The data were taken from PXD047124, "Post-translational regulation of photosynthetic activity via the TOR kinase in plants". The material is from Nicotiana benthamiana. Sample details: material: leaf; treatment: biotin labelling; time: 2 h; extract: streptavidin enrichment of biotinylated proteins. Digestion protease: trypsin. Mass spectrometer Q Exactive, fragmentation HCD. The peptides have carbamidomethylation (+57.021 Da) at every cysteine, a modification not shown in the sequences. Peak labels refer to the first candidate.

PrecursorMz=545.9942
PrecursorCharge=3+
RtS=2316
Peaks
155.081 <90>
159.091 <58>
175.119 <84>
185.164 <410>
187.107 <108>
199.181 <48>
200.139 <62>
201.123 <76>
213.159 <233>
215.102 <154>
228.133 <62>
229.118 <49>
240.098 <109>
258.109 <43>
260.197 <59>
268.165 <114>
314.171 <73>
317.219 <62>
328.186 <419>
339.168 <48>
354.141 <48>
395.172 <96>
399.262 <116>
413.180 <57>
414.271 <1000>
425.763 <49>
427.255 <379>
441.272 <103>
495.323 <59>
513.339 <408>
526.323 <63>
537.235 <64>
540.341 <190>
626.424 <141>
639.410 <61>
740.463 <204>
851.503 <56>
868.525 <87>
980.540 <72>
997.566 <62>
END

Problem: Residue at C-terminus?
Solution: K, that is, lysine.

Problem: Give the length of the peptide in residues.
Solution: A total of 15 residues.

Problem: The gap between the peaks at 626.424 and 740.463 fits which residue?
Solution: Gap of 114.039 observed, consistent with residue mass 114.043 for asparagine (N).

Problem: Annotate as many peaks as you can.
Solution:
m/z 260.197: y2
m/z 317.219: y3
m/z 414.271: y4
m/z 513.339: y5
m/z 626.424: y6
m/z 740.463: y7
m/z 868.525: y8
m/z 997.566: y9
m/z 213.159: b2
m/z 328.186: b3
m/z 427.255: b4
m/z 540.341: b5
m/z 639.410: b6
m/z 851.503: y8-NH3
m/z 980.540: y9-NH3
m/z 185.164: a2
m/z 399.262: a4
m/z 155.081: internal-PG
m/z 187.107: internal-VD-CO
m/z 200.139: internal-NI-CO
m/z 201.123: internal-VE-CO
m/z 215.102: internal-VD
m/z 228.133: internal-NI
m/z 229.118: internal-VE
m/z 240.098: internal-EQ-H2O
m/z 258.109: internal-EQ
m/z 268.165: internal-PGI
m/z 314.171: internal-VDV
m/z 441.272: internal-VLVE

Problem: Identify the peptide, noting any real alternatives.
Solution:
- IVDVLVEQNIVPGIK, probability 99%